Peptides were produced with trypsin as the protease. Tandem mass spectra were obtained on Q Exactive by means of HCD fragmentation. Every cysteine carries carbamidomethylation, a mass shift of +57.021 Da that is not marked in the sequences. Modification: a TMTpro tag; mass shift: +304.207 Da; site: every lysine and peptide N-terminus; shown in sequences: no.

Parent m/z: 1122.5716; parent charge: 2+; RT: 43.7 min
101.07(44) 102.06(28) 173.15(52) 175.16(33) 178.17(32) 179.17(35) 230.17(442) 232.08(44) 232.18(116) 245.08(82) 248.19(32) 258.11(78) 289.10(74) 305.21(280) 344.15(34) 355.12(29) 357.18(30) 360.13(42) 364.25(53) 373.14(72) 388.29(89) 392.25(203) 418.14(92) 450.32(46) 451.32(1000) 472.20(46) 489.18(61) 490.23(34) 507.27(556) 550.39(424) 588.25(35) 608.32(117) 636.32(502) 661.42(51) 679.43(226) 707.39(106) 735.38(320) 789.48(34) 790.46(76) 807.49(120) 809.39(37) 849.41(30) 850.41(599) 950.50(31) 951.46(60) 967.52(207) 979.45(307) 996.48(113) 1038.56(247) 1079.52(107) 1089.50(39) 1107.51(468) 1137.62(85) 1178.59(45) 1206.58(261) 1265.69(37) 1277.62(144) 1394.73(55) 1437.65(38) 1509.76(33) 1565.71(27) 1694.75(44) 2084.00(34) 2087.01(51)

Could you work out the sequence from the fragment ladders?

At charge 2+, a precursor m/z of 1122.5716 gives a neutral mass of 2243.129 Da.

y fragments, read from the C-terminus, starting with one water and one proton (19.018):
y1 451.32: +432.30 = K(+304.21)
y2 550.39: +99.07 = V
y3 679.43: +129.04 = E
y4 807.49: +128.06 = Q
y5 967.52: +160.03 = C(+57.02)
y6 1038.56: +71.04 = A
y7 1137.62: +99.06 = V
y8 1265.69: +128.07 = Q
y9 1394.73: +129.04 = E
y10 1509.76: +115.03 = D
From the last y ion to the whole peptide (MH+): 734.38 = an unresolved gap

From the N-terminus, the b series, with one proton (1.007) as its origin:
b1 392.25: +391.24 = S with the terminal +304.21
b2 507.27: +115.02 = D
b3 636.32: +129.05 = E
b4 735.38: +99.06 = V
b5 850.41: +115.03 = D
b6 979.45: +129.04 = E
b7 1107.51: +128.06 = Q
b8 1206.58: +99.07 = V
b9 1277.62: +71.04 = A
b10 1437.65: +160.03 = C(+57.02)
b11 1565.71: +128.06 = Q
b12 1694.75: +129.04 = E
Remaining mass between the last b ion and MH+ - H2O: 531.38 = a gap that could be K(+304.21) + V

Answer: the peptide is SDEVDEQVACQEVK, with calculated mass 2243.124 Da.

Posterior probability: 99%
Ions assigned: 101.07 (imm Q); 102.06 (imm E); 232.08 (internal AC); 245.08 (internal DE); 258.11 (internal EQ); 289.10 (internal CQ); 305.21 (tag ion); 344.15 (internal DEV); 355.12 (internal DEQ-H2O); 357.18 (internal EQV); 360.13 (internal ACQ); 364.25 (a1); 373.14 (internal DEQ); 392.25 (b1); 418.14 (internal CQE); 451.32 (y1); 472.20 (internal VDEQ); 489.18 (internal ACQE); 507.27 (b2); 550.39 (y2); 608.32 (a3); 636.32 (b3); 661.42 (y3-H2O); 679.43 (y3); 707.39 (a4); 735.38 (b4); 789.48 (y4-H2O); 790.46 (y4-NH3); 807.49 (y4); 850.41 (b5); 950.50 (y5-NH3); 951.46 (a6); 967.52 (y5); 979.45 (b6); 1038.56 (y6); 1079.52 (a7); 1089.50 (b7-H2O); 1107.51 (b7); 1137.62 (y7); 1178.59 (a8); 1206.58 (b8); 1265.69 (y8); 1277.62 (b9); 1394.73 (y9); 1437.65 (b10); 1509.76 (y10); 1565.71 (b11); 1694.75 (b12)